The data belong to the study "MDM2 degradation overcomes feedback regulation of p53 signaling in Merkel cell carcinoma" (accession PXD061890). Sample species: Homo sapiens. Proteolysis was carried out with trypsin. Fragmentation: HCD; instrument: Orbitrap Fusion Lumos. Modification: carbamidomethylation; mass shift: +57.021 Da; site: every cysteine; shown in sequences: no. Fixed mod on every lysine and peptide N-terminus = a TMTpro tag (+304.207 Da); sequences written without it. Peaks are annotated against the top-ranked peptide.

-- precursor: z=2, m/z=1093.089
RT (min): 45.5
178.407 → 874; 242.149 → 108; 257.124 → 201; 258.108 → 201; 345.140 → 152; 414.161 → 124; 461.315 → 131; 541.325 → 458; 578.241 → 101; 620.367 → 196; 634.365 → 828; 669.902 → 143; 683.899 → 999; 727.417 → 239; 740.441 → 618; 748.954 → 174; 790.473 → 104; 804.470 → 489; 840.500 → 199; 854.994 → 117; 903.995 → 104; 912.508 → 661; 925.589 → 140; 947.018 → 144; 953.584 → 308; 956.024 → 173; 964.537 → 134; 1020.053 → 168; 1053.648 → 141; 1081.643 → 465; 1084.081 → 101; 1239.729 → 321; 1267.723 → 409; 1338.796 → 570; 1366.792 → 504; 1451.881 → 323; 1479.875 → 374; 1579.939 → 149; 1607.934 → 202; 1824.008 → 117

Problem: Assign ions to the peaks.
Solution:
b8^2 683.899
b7^2 634.365
b12^2 912.508
b9^2 740.441
a8 1338.796
b8 1366.792
b10^2 804.470
b6 1081.643
b7 1267.723
b9 1479.875
a9 1451.881
a7 1239.729
b5 953.584
b3 727.417
b10 1607.934
y2-NH3 258.108
y2-H2O 257.124
b4 840.500
b13^2 956.024
b14^2 1020.053
y3-NH3 345.140
a10 1579.939
b13-H2O^2 947.018
a6 1053.648
a5 925.589
b1 461.315
b11^2 854.994
b12 1824.008
int LQ 242.149
b12-NH3^2 903.995
y5 578.241
parent-H2O^2 1084.081

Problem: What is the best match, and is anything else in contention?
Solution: {"RHEILQWVLQTDSQQ": 0.99}

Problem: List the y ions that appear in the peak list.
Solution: y5.